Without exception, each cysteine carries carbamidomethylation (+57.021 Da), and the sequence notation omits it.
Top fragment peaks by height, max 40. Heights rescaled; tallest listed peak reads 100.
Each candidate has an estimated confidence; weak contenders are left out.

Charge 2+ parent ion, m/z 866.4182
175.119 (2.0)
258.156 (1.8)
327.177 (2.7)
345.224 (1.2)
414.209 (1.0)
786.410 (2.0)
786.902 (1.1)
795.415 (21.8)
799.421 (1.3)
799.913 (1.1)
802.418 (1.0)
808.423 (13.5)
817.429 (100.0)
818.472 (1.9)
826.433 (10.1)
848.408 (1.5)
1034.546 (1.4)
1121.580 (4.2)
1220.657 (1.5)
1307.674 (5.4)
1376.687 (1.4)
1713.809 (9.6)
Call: RTS[Phospho]SVSSESSTVVGLR (fairly confident)
Formula: C66H119N22O30P
Monoisotopic mass: 1730.8200 Da
Backbone bonds with an ion: 8 of 15
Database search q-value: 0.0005
Protein: Uncharacterized protein (SMACR_04977, A0A8S8ZDE1)
Species: Sordaria macrospora
Neutral mass: 1730.822 Da
Order not shown by the fragments: R1-T2, S7-E8, S9-V13, G14-L15
Assignments: y1 175.119, b2 258.156, b3-98 327.177, y3 345.224, b4-98 414.209, parent-98(2+) 817.429, y8 818.472, y10 1034.546, y11 1121.580, y12 1220.657, y13 1307.674

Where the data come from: The sample comes from Sordaria macrospora. The sample: strain: R19027 (wild type); genotype: wild type; genome: PRJNA391581; material: mycelium; time: 7 days; medium: BMM liquid medium; method: trypsin digestion, pH 8. Cleaved with trypsin.